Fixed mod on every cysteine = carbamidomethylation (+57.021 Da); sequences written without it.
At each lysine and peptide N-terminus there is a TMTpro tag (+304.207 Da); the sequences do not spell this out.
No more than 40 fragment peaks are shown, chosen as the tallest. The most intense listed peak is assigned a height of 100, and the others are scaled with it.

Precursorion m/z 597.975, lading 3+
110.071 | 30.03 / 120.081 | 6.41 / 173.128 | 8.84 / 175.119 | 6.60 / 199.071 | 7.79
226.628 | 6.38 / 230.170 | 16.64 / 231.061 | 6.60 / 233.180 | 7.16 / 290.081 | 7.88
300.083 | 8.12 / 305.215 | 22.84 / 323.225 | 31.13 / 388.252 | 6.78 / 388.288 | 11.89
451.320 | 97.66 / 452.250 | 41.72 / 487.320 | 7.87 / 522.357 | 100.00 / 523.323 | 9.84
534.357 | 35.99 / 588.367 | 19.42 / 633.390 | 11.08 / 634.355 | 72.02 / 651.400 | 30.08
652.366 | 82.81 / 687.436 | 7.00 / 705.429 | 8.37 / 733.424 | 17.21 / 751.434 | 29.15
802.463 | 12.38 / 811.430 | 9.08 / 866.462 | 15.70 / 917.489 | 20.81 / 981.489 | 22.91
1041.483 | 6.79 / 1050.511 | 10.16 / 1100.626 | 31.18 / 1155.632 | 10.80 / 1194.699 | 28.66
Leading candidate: M[Oxidation]VTVN[Deamidated]DCEAK
Match confidence: 0.99
Mods: oxidation on M1 and deamidation on N5
Molecular formula: C62[13C]14H128N14[15N]4O26S2
Monoisotopic mass: 1790.9040 Da
Explained intensity: 70%
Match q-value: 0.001
From protein: Sodium- and chloride-dependent GABA transporter 3 (Slc6a11, P31647)
Location: 601-610
Organism: Rattus norvegicus
Measured neutral mass: 1790.903 Da
What each peak is:
y2: 522.36
y1: 451.32
b3: 652.37
b3-H2O: 634.36
b1: 452.25
y3: 651.40
b4: 751.43
b6: 981.49
cleaved tag: 305.22
b6-CH4SO: 917.49
b3-CH4SO: 588.37
b4-H2O: 733.42
b5: 866.46
b5-CH4SO: 802.46
y3-H2O: 633.39
a2: 523.32
y4: 811.43
int(CE): 290.08
b2-CH4SO: 487.32
b4-CH4SO: 687.44
y6: 1041.48
int(N[Deamidated]D): 231.06

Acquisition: Sample origin: Rattus norvegicus. Conditions of this sample: material: hippocampus; time: young adult (8 weeks old at start); tmt mix: ethanol gavage and water gavage rats; fraction: 16. Digestion of the proteins employed trypsin. Spectra were acquired on Q Exactive HF.